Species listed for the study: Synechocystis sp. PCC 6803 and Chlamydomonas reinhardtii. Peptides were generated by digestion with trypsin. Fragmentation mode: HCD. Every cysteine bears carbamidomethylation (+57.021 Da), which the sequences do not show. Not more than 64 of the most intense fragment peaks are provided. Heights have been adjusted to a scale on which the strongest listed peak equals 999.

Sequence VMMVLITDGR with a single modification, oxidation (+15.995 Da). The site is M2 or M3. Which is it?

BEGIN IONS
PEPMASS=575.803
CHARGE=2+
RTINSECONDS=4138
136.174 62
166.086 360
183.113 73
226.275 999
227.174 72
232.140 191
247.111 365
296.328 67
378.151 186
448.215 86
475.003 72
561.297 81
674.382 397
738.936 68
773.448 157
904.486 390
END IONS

M2 fits b2 at 247.111 and y8 at 904.486; the alternative, M3, fails to. Site: M2. Peptide: VM[Oxidation]MVLITDGR.

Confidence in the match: secure, 99%
Annotated peaks: 183.113 b2-CH4SO, 227.174 int. LI, 232.140 y2, 247.111 b2, 378.151 b3, 448.215 y4, 561.297 y5, 674.382 y6, 773.448 y7, 904.486 y8